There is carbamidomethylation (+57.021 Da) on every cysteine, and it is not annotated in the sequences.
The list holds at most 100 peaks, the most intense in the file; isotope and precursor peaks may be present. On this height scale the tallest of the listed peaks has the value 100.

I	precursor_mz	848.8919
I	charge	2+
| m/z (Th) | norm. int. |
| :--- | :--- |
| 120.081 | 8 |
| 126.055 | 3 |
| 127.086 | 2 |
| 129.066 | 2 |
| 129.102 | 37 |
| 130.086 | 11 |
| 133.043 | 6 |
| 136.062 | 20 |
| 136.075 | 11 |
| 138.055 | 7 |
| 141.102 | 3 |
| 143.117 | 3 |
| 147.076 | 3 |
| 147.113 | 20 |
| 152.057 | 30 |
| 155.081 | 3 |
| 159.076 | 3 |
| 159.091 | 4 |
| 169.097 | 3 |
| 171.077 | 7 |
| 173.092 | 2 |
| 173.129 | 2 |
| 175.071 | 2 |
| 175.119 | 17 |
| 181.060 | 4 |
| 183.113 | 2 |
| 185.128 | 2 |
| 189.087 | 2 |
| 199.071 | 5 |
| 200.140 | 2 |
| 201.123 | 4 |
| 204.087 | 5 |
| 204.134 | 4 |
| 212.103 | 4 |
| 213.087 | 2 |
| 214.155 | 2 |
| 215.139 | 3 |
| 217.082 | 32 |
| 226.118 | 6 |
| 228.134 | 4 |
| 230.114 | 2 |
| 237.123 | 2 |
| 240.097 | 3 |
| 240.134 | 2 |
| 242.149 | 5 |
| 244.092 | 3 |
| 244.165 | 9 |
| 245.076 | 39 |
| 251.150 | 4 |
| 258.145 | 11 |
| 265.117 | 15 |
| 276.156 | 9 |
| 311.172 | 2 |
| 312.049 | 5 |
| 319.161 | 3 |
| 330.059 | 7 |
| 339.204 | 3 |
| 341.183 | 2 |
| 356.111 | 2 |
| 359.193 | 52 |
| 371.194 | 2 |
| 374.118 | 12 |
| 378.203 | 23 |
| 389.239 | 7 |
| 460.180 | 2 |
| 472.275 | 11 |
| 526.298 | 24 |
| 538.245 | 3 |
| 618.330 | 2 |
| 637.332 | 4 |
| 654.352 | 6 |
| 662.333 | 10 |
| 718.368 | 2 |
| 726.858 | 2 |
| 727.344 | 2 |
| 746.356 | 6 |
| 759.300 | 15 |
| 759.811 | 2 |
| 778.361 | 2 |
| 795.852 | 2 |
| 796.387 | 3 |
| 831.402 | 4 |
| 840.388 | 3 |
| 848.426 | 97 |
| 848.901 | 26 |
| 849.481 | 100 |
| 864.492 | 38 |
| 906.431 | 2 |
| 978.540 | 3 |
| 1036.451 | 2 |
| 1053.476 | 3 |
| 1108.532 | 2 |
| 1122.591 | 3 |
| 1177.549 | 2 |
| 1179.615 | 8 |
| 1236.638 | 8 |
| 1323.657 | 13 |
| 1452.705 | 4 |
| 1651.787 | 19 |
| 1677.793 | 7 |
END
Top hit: DEESGGGSNPLQHLEK
Reliability: 0.99
Mods: none
Chemical formula: C69H109N21O29
Intensity explained: 32%
Bond coverage: 12 of 15
Residues the ladder does not order: D1-E2, G7-S8, P10-L11
Ions assigned: {"129.102": "y1-H2O", "130.086": "y1-NH3", "147.113": "y1", "217.082": "a2", "245.076": "b2", "258.145": "y2-H2O", "276.156": "y2", "339.204": "internal PLQ", "356.111": "b3-H2O", "374.118": "b3", "389.239": "y3", "526.298": "y4", "637.332": "y5-NH3", "654.352": "y5", "662.333": "y13^2", "726.858": "y14^2", "840.388": "precursor-NH3^2", "864.492": "y7", "978.540": "y8", "1122.591": "y10", "1179.615": "y11", "1236.638": "y12", "1323.657": "y13", "1452.705": "y14"}

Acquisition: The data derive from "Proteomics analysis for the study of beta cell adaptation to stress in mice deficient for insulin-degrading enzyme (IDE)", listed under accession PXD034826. Biological source: Mus musculus. Proteins were digested with trypsin. Instrument used: timsTOF. These are deconvoluted peaks, so an ion of higher charge, the precursor included, can appear at its 1+ m/z.